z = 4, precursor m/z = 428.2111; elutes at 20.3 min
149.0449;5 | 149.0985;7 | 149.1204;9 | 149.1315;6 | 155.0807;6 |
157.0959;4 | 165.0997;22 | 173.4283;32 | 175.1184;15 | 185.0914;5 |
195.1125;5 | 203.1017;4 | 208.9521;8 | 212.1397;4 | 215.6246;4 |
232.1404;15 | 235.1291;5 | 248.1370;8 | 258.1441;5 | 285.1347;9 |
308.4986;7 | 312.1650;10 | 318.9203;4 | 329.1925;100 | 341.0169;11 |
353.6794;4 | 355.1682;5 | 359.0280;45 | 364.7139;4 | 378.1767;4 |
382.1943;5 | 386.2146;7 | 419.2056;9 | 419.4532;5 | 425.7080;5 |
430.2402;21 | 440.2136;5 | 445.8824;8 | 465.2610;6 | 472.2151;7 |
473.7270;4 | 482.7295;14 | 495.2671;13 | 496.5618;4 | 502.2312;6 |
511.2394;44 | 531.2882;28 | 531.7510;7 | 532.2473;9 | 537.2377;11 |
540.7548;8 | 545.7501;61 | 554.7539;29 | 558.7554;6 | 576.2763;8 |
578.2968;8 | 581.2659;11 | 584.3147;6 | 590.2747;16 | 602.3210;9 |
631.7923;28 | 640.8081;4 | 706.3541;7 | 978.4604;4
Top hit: FHRHQGSNGSATTPGR (99%)
Theoretical neutral mass: 1708.8142 Da
Matched intensity: 62%
Bond coverage: 13 of 15
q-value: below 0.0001
Measured neutral mass: 1708.815 Da
Order not shown by the fragments: F1-H2, R3-H4
Peak labels:
ion	m/z
y1	175.1184
y2	232.1404
y3	329.1925
y3^2	165.0997
y4	430.2402
y4^2	215.6246
y5	531.2882
y6	602.3210
b2	285.1347
b4	578.2968
b5	706.3541
b5^2	353.6794
b6^2	382.1943
b7^2	425.7080
b8^2	482.7295
b9^2	511.2394
b10^2	554.7539
b11^2	590.2747
y3-NH3	312.1650
y6-H2O	584.3147
b8-H2O^2	473.7270
b9-H2O^2	502.2312
b10-H2O^2	545.7501
b11-H2O^2	581.2659
b12-H2O^2	631.7923
PG internal	155.0807
TT-H2O internal	185.0914
TT internal	203.1017

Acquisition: The sample: material: cell lysate; treatment: vehicle (DMSO); time: 4 h. Digestion was done with trypsin. Mass spectrometer: Orbitrap Fusion.